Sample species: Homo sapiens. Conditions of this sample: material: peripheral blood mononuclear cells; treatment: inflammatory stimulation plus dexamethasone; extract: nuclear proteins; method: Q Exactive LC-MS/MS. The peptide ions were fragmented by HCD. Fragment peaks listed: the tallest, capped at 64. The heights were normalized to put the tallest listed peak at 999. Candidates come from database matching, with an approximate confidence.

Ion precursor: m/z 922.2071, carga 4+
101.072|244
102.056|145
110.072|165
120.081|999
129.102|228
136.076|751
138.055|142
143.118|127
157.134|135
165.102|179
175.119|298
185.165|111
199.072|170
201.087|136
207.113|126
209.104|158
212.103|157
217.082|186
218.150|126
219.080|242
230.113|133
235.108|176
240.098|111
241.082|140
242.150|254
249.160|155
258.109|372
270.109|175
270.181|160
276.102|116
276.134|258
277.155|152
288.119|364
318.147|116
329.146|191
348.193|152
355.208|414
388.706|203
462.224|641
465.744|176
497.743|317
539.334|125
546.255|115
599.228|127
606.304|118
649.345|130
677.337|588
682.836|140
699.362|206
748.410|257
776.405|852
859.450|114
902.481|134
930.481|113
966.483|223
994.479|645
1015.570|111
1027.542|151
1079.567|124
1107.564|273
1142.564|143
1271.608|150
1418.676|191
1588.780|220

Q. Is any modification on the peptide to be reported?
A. Yes, specifically oxidation on M8 and carbamidomethylation on C28.

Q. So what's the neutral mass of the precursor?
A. That works out to 3684.799 Da: (m/z − 1.00728) × 4.

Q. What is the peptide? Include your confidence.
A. RFQSSAVM(+15.99)ALQEASEAYLVGLFEDTNLC(+57.02)AIHAK (prob. 99%)

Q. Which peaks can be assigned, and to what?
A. 101.072 = imm Q, 102.056 = imm E, 110.072 = imm H, 120.081 = imm F, 129.102 = y1-H2O, 136.076 = imm Y, 199.072 = int(SE-H2O), 201.087 = int(EA), 207.113 = int(AY-CO), 209.104 = int(HA), 217.082 = int(SE), 218.150 = y2, 219.080 = int(M(+15.99)A), 230.113 = int(QE-CO), 235.108 = int(AY), 240.098 = int(QE-H2O), 242.150 = int(LQ), 249.160 = int(YL-CO), 258.109 = int(QE), 270.109 = int(EAS-H2O), 270.181 = int(LVG), 276.134 = int(FQ), 277.155 = int(YL), 288.119 = int(EAS), 318.147 = int(AVM(+15.99)), 329.146 = int(QEA), 348.193 = int(AYL), 355.208 = y3, 388.706 = b7^2, 462.224 = b8^2, 497.743 = b9^2, 539.334 = y5, 606.304 = b5, 649.345 = a6, 677.337 = b6, 682.836 = b12^2, 699.362 = y6, 748.410 = a7, 776.405 = b7, 930.481 = b9-CH4SO, 966.483 = a9, 994.479 = b9, 1027.542 = y9, 1079.567 = a10, 1107.564 = b10, 1142.564 = y10, 1271.608 = y11, 1418.676 = y12, 1588.780 = y14

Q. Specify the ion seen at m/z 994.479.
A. What appears at m/z 994.479 is b9, namely the first 9 residues (RFQSSAVMA), charge 1+.